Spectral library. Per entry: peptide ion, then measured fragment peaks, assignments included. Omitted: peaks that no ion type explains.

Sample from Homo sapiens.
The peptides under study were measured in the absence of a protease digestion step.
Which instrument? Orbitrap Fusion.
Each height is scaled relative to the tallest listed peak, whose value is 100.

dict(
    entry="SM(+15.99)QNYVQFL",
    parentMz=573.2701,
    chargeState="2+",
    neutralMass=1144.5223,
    ms2=[(867.365, 100, "b7"), (120.081, 82, "immonium F"), (1014.433, 58, "b8"), (279.170, 52, "y2"), (640.239, 48, "b5"), (739.307, 37, "b6"), (86.096, 17, "immonium L/I"), (407.229, 17, "y3"), (850.339, 16, "b7-NH3"), (132.102, 14, "y1"), (506.298, 13, "y4"), (722.281, 13, "b6-NH3"), (101.071, 12, "immonium Q"), (477.177, 12, "b4"), (84.044, 11, "immonium Q-NH3"), (136.076, 10, "immonium Y"), (389.219, 8, "y3-H2O"), (623.213, 6, "b5-NH3"), (235.075, 6, "b2"), (576.242, 5, "b5-CH4SO"), (622.228, 5, "b5-H2O"), (711.312, 5, "a6"), (997.409, 5, "b8-NH3"), (721.295, 4, "b6-H2O"), (243.109, 4, "internal QN"), (363.133, 4, "b3"), (228.135, 4, "internal VQ"), (564.759, 4, "precursor-NH3++"), (564.268, 3, "precursor-H2O++"), (460.150, 3, "b4-NH3"), (612.244, 3, "a5"), (390.203, 3, "y3-NH3"), (406.172, 3, "internal QNY"), (849.354, 3, "b7-H2O"), (839.368, 3, "a7")]
)
ID confidence: very high, 99%